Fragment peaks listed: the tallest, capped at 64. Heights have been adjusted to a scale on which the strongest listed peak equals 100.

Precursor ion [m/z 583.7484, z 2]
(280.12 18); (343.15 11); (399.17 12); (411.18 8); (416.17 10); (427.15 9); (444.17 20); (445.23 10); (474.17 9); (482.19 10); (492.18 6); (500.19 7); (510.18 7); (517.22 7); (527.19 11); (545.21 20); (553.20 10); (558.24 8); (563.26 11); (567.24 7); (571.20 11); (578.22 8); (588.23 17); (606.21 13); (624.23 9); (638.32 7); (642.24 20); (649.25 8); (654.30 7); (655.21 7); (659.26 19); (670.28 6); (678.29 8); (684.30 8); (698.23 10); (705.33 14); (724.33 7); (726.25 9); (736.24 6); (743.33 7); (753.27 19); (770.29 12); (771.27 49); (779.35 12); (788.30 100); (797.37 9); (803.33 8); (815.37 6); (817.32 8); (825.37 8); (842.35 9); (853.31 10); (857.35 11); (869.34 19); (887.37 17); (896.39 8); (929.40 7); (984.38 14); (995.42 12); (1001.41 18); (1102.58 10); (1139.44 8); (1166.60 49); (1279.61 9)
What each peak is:
280.12,y2
444.17,b4
545.21,b5
659.26,b6
788.30,b7
887.37,b8
1001.41,b9
705.33,y6-H2O
427.15,b4-NH3
527.19,b5-H2O
642.24,b6-NH3
770.29,b7-H2O
771.27,b7-NH3
869.34,b8-H2O
984.38,b9-NH3
416.17,a4
517.22,a5
343.15,int(NEV)
474.17,int(ENET)
ID: AENETNEVNF
Conf.: very strong
Chemical formula: C48H71N13O21
Theoretical neutral mass: 1165.4887 Da
Bonds covered: 6 of 9
Protein: Elongin-C (ELOC, Q15369)
Neutral mass: 1165.482 Da

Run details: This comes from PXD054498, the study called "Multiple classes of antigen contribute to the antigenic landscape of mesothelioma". Species: Homo sapiens. Sample conditions: material: pleural effusion cells; clinical group: epithelioid malignant pleural mesothelioma; extract: HLA class I peptides (W6/32 immunoprecipitation). Proteolytic digestion was not part of the sample preparation. Analysis was carried out on Bruker Daltonics timsTOF series.